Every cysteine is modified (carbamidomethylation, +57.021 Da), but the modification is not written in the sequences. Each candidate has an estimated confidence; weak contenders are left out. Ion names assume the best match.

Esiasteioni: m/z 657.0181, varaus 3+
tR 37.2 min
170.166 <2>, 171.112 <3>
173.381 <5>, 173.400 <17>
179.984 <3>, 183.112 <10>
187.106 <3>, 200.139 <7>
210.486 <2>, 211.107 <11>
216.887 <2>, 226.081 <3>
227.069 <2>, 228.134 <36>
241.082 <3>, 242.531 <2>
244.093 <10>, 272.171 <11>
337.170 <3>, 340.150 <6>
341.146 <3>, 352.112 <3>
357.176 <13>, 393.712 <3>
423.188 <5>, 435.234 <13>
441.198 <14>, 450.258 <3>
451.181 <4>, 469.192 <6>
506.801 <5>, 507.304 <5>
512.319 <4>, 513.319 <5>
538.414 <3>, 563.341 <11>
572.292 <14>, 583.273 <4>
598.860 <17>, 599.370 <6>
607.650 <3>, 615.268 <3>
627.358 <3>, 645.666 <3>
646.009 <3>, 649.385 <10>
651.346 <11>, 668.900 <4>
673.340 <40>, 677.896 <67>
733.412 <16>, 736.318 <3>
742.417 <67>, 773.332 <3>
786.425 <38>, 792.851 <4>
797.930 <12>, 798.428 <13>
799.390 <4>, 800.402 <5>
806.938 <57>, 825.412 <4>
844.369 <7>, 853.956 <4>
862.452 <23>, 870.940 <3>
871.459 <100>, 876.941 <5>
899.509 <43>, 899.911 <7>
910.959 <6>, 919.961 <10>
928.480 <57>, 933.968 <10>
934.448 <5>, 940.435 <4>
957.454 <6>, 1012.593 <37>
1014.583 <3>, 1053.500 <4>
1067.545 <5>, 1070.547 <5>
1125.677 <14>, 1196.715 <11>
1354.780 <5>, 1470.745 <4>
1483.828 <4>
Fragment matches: y2 +PR 272.17 | y3 +Y 435.23 | y4 +H 572.29 | y5 +T 673.34 | y5++ 337.17 | y6 +I 786.43 | y6++ 393.71 | y7 +L 899.51 | y7++ 450.26 | y8 +L 1012.59 | y8++ 506.80 | y9 +L 1125.68 | y9++ 563.34 | y10 +A 1196.72 | y10++ 598.86 | y11++ +T 649.39 | y12 +G 1354.78 | y12++ 677.90 | y13 +Q[Deamidated] 1483.83 | y13++ 742.42 | y14++ +E 806.94 | y15++ +E 871.46 | y16++ +N 928.48 | b2 +LN 228.13 | b3 +E 357.18 | b7 773.33 | b8 +A 844.37 | b9 +L 957.45 | y13-H2O++ 733.41 | y14-H2O++ 797.93 | y14-NH3++ 798.43 | y15-H2O++ 862.45 | y16-NH3++ 919.96 | b2-NH3 211.11 | b3-NH3 340.15 | b4-NH3 469.19 | b10-NH3 1053.50 | a2 200.14 | precursor-NH3+++ 651.35 | internal NE-H2O 226.08 | internal NE 244.09 | y8++ iso1 507.30
First choice: LNEEQ[Deamidated]GTALLLITHYPR
Match probability: 99%
Modifications: deamidation on Q5
Elemental formula: C88H141N23O28
Monoisotopic mass: 1968.0316 Da
Backbone bonds with an ion: 15 of 16
Organism: Ferrimicrobium acidiphilum
Measured neutral mass: 1968.032 Da
Order not shown by the fragments: P16-R17

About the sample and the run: Species of origin: Ferrimicrobium acidiphilum DSM 19497. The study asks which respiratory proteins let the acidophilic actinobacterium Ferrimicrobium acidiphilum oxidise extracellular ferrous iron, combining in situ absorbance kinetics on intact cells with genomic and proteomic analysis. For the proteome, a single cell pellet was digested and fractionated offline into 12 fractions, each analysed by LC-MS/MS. Conditions of this sample: run type: fraction series; strain: DSM 19497; material: cells; fraction: basic reverse phase fraction 11. The sample was digested using trypsin. Spectra were acquired by HCD fragmentation; the instrument was Orbitrap Fusion.